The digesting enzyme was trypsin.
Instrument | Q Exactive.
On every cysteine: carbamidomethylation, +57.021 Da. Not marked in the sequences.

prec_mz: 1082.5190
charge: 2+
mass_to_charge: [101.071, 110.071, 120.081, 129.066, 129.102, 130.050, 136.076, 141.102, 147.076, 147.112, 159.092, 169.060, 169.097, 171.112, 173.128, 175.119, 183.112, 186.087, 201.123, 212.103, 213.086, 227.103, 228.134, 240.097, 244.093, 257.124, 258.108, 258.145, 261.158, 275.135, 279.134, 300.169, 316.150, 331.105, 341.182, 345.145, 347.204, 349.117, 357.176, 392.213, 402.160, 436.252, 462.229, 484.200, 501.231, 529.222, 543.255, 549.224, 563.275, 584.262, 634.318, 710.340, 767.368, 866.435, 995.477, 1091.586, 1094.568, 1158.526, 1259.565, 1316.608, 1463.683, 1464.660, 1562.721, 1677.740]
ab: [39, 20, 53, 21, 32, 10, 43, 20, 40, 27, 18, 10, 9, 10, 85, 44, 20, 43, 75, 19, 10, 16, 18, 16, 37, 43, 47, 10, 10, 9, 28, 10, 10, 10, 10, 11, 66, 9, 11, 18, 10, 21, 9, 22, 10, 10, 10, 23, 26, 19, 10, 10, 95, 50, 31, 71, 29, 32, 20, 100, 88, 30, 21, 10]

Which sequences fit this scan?
SLGQTDVFGTYEVGFTDTAR (0.95)

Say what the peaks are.
101.071: immonium Q
120.081: immonium F
136.076: immonium Y
171.112: internal LG
173.128: a2
175.119: y1
183.112: b2-H2O
186.087: internal GQ
201.123: b2
258.145: b3
316.150: internal TDV
347.204: y3
402.160: internal GQTD
462.229: y4
563.275: y5
584.262: b6-H2O
710.340: y6
767.368: y7
866.435: y8
995.477: y9
1158.526: y10
1316.608: y12
1463.683: y13
1562.721: y14

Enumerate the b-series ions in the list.
b2 and b3.

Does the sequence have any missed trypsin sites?
None were missed.